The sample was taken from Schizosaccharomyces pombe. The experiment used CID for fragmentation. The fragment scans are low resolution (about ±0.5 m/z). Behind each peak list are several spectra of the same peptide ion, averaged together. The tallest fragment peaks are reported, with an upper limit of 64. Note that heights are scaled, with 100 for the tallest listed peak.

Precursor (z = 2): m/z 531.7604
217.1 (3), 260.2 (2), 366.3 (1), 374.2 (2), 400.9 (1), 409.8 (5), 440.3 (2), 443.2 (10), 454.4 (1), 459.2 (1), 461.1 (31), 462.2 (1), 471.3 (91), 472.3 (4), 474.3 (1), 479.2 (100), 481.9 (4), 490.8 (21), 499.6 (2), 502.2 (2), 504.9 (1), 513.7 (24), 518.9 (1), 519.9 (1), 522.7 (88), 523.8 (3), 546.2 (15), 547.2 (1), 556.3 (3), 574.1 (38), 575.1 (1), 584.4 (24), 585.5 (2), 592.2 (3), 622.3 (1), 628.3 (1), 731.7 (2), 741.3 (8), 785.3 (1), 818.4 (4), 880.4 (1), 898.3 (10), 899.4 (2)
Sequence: EDSM(+15.99)LPNLK 99%
Modified residues: oxidation on M4
Formula: C44H75N11O17S
Theoretical neutral mass: 1061.5063 Da
Bonds covered: 5 of 8
Protein: ATP synthase subunit e, mitochondrial (tim11, Q9URV6)
Protein positions: 65-73
Peaks accounted for:
260.2 y2
374.2 y3
471.3 y4
584.4 y5
818.4 y7
409.8 y7 2+
479.2 b4
592.2 b5
461.1 b4-H2O
898.3 b8-H2O
217.1 a2
522.7 parent-H2O 2+
462.2 b4-H2O 13C
472.3 y4 13C
585.5 y5 13C